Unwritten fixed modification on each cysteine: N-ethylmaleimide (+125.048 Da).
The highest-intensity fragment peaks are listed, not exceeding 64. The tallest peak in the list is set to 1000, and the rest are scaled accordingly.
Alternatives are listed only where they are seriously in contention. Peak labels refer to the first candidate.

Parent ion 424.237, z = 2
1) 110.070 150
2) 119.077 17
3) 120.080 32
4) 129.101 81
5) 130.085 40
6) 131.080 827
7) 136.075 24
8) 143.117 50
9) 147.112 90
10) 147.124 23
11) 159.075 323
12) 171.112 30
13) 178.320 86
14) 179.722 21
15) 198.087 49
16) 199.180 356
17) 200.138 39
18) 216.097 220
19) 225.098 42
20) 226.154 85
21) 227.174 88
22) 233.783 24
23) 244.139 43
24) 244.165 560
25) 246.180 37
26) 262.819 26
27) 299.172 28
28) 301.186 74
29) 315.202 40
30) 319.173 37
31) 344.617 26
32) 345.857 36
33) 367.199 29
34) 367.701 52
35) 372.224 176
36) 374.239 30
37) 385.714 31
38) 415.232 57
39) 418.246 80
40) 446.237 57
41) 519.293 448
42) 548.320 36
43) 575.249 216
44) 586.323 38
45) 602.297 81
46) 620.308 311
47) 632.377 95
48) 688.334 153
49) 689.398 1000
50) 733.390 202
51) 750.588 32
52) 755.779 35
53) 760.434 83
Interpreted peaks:
- y1, 147.112
- y2, 244.165
- y3, 315.202
- y4, 372.224
- y5, 519.293
- y6, 632.377
- y7, 689.398
- y8, 760.434
- b2, 159.075
- b3, 216.097
- y1-H2O, 129.101
- y1-NH3, 130.085
- y2-H2O, 226.154
- b3-H2O, 198.087
- a2, 131.080
- parent-H2O 2+, 415.232
- internal-GL-CO, 143.117
- internal-GL, 171.112
- F immonium, 120.080
Candidate: SAGLFGAPK [very strong]
Theoretical neutral mass: 846.4600 Da; Share of listed intensity explained: 63%; Order not fixed by the main ion series: none

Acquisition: The study's record names Yarrowia lipolytica and Rhodotorula toruloides. Recorded for this sample: strain: IFO0880; material: cells; method: label-free data-dependent acquisition, Orbitrap Fusion Lumos. Proteins were digested with trypsin. Fragmentation by HCD.